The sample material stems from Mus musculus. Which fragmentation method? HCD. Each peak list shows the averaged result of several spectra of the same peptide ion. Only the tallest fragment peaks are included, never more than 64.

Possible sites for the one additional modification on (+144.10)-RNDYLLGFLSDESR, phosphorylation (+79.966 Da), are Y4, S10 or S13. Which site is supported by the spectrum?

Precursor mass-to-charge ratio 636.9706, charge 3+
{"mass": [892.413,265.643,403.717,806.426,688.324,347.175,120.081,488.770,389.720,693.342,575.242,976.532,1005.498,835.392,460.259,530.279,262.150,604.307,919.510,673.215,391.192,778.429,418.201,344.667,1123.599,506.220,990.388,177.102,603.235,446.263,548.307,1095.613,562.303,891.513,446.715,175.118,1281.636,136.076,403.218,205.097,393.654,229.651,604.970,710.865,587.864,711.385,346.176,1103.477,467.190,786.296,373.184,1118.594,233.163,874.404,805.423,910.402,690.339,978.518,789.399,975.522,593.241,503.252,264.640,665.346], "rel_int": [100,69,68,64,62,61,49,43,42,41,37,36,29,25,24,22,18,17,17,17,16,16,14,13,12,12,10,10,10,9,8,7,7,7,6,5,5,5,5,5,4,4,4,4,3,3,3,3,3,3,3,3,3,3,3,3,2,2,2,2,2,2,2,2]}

The signal assigned to y_2 at 262.150, y_3 at 391.192 and y_4 at 506.220 is compatible with S10 and not with S13. A modification at S10 accounts for b_4++ at 347.175, b_5++ at 403.717 and b_5 at 806.426, whereas one at Y4 does not. (+144.10)-RNDYLLGFLS(+79.97)DESR, modified at S10.

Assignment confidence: almost certain
Ion assignments:
  120.081 immonium F
  136.076 immonium Y
  175.118 y_1
  177.102 int GF-CO
  205.097 int GF
  262.150 y_2
  265.643 b_3++
  344.667 y_6-H3PO4++
  347.175 b_4++
  373.184 y_3-H2O
  391.192 y_3
  393.654 y_6++
  403.717 b_5++
  418.201 y_7-H3PO4++
  446.715 y_8-H3PO4++
  460.259 b_6++
  467.190 y_7++
  488.770 b_7++
  503.252 y_9-H3PO4++
  506.220 y_4
  530.279 b_3
  562.303 b_8++
  575.242 y_5-H3PO4
  604.307 precursor-H3PO4+++
  665.346 a_4
  673.215 y_5
  688.324 y_6-H3PO4
  693.342 b_4
  710.865 b_11-H3PO4++
  778.429 a_5
  786.296 y_6
  789.399 b_5-NH3
  806.426 b_5
  835.392 y_7-H3PO4
  891.513 a_6
  892.413 y_8-H3PO4
  919.510 b_6
  976.532 b_7
  990.388 y_8
  1005.498 y_9-H3PO4
  1095.613 a_8
  1103.477 y_9
  1123.599 b_8
  1281.636 y_11-H3PO4